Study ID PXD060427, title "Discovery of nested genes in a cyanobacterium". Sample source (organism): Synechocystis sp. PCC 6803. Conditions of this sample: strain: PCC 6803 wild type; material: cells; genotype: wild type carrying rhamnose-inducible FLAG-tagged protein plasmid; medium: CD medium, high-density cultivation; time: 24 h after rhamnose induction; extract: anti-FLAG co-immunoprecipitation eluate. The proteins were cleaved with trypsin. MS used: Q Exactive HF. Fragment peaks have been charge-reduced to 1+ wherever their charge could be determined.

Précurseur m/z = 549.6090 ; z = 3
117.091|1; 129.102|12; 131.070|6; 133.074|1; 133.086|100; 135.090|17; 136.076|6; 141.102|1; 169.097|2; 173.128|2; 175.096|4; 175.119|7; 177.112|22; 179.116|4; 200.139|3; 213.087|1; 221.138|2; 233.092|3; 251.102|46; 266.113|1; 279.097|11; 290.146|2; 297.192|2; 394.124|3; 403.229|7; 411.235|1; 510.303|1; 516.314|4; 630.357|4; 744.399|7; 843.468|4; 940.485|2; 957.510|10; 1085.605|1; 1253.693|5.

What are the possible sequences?
DYDPAKNVNNLLDR (high)

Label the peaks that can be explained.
{"y1": 175.119, "y2": 290.146, "y3": 403.229, "y4": 516.314, "y5": 630.357, "y6": 744.399, "y7": 843.468, "y8": 957.510, "y9": 1085.605, "y11": 1253.693, "b2": 279.097, "b3": 394.124, "y8-17": 940.485, "a2": 251.102, "internal-PAK": 297.192, "internal-PAKN": 411.235, "internal-PAKNV": 510.303, "imm. Y": 136.076}

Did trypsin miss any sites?
Yes, 1: after K6.